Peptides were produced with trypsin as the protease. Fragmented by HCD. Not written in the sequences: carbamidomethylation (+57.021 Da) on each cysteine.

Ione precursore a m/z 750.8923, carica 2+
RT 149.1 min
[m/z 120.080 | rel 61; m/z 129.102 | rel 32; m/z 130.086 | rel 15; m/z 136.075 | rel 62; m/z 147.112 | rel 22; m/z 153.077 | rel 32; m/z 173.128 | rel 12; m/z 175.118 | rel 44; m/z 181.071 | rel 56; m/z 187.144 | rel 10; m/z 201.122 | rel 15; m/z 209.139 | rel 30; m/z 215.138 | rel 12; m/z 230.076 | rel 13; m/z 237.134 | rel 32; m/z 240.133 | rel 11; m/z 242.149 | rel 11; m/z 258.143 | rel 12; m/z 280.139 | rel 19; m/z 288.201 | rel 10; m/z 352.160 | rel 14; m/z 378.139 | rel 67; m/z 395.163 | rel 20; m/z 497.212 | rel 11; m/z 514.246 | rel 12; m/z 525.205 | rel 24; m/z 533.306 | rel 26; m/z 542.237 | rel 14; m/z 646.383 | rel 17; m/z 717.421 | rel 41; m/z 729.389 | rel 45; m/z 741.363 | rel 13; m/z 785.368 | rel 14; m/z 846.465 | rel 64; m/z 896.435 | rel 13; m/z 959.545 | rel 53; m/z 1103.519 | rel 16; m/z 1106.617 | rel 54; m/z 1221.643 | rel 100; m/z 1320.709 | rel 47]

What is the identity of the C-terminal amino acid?
The residue is arginine (R).

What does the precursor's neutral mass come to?
1499.770 Da; that is (m/z − 1.00728) times 2.

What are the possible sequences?
(+43.01)-HVDFLEAISSALR (99%)

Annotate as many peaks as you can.
175.118 is y1, 288.201 is y2, 533.306 is y5, 646.383 is y6, 717.421 is y7, 846.465 is y8, 959.545 is y9, 1106.617 is y10, 1221.643 is y11, 1320.709 is y12, 181.071 is b1, 280.139 is b2, 395.163 is b3, 542.237 is b4, 153.077 is a1, 173.128 is int. IS-28, 201.122 is int. IS, 120.080 is imm(F)

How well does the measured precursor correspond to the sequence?
The computed m/z is 750.8939; the error is therefore -2.1 ppm.